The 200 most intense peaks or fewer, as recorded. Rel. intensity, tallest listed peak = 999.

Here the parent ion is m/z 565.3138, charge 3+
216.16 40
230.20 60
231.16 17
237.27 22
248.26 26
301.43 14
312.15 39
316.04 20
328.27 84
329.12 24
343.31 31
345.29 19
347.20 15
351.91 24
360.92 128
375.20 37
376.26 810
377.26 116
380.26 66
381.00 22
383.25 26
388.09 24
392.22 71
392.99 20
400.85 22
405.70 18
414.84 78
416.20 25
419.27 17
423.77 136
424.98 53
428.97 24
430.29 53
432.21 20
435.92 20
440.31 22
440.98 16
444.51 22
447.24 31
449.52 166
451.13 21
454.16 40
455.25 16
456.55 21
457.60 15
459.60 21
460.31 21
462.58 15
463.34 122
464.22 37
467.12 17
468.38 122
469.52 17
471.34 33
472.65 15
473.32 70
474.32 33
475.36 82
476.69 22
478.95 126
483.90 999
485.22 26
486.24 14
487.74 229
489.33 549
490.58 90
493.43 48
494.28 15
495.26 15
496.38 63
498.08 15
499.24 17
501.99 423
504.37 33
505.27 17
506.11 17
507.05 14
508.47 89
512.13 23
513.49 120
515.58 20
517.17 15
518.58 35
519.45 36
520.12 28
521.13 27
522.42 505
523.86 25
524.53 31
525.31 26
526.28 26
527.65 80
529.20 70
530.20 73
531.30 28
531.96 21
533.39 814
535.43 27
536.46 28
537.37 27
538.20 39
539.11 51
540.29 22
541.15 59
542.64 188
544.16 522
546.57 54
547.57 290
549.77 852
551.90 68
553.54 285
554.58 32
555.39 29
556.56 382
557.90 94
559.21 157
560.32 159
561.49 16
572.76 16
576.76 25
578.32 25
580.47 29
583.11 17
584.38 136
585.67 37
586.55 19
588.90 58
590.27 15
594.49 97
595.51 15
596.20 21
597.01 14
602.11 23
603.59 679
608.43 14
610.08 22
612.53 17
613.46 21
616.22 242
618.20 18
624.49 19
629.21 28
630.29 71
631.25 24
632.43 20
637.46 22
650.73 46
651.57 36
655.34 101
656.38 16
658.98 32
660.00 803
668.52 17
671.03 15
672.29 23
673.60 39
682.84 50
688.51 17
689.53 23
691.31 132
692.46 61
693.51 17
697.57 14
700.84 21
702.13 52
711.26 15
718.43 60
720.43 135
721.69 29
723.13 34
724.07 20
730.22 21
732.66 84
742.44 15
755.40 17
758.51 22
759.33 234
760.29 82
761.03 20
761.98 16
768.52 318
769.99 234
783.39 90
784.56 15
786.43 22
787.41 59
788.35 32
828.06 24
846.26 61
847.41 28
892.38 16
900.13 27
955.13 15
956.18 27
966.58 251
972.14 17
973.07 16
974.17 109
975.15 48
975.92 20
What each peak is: 376.26 [y1 +K[TMT6plex]]; 489.33 [y2 +L]; 560.32 [y3 +A]; 720.43 [y4 +C[Carbamidomethyl]]; 468.38 [y6++ +SQ]; 430.29 [b2 +[TMT6plex]-LS]; 630.29 [b4 +EA]; 759.33 [b5 +E]; 423.77 [b6++ +S]; 487.74 [b7++ +Q]; 603.59 [b9++ +C[Carbamidomethyl]A]; 660.00 [b10++ +L]; 377.26 [y1 13C]; 561.49 [y3 13C]; 631.25 [b4 13C]; 760.29 [b5 13C]
Rank 1: [TMT6plex]-LSEAESQC[Carbamidomethyl]ALK[TMT6plex]
Estimated confidence: fairly confident
Modifications: a TMT 6/10/11-plex tag on the N-terminus, carbamidomethylation on C8 and a TMT 6/10/11-plex tag on K11; Molecular formula: C66[13C]8H126N16[15N]2O24S; Calculated mass: 1692.9122 Da; Cleavages seen: 8 of 10; Protein match: Ecotropic viral integration site 5 protein homolog (EVI5, O60447); Protein positions: 472-482; Protein's organism: Homo sapiens; Order taken from the database: L1-S2, E3-A4

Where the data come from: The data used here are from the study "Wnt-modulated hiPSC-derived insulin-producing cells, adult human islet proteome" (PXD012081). Origin (species): Homo sapiens. Sample conditions: run type: fraction series; material: hiPSC-derived pancreatic endocrine cells and adult pancreatic islets (mixed in TMT pool); extract: basic pH reversed-phase peptide fraction. Protease: trypsin. The measurements used Orbitrap Fusion as the mass spectrometer and CID for fragmentation. MS2 resolution: low (0.5 m/z tolerance).